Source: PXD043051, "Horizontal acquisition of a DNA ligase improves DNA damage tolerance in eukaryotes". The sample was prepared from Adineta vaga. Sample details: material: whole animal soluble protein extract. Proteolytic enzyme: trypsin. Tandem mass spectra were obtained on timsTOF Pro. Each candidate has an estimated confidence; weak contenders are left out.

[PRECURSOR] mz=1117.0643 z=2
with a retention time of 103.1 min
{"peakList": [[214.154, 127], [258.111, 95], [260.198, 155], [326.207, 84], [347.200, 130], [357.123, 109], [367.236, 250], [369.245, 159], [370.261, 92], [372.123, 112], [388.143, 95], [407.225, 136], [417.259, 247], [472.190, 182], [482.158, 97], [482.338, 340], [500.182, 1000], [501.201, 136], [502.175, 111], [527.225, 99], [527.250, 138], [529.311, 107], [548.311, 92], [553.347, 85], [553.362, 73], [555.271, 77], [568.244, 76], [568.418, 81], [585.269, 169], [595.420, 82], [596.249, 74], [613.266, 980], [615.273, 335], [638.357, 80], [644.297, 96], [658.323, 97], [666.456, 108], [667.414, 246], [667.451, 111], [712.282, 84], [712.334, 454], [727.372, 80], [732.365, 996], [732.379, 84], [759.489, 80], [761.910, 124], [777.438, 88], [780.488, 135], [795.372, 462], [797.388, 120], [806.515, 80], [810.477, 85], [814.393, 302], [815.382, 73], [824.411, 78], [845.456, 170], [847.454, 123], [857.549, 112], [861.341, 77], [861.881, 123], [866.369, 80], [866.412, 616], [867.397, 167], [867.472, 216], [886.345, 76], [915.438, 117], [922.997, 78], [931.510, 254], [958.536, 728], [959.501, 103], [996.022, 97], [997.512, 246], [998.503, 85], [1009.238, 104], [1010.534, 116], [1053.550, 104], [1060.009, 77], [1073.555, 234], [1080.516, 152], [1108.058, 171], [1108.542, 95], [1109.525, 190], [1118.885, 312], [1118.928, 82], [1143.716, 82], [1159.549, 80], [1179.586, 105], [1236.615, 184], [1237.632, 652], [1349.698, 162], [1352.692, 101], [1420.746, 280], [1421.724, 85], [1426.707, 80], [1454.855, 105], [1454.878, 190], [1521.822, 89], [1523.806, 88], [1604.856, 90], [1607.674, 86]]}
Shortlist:
1) [Glu->pyro-Glu]-EMEQIVTAIYDLLGEENRK, probability 75%
2) something else, probability 25%
Matched peaks: 258.111 int. EQ; 372.123 b3; 417.259 y3; 472.190 a4; 500.182 b4; 585.269 a5; 596.249 b5-17; 613.266 b5; 658.323 y5-17; 712.334 b6; 732.365 y6; 795.372 b7-18; 845.456 y7; 866.412 b8-18; 867.397 b8-17; 867.472 y15(2+); 922.997 y16-17(2+); 931.510 y16(2+); 958.536 y8; 996.022 y17(2+); 997.512 b9; 1073.555 y9; 1108.058 prec-18(2+); 1108.542 prec-17(2+); 1236.615 y10; 1349.698 y11; 1420.746 y12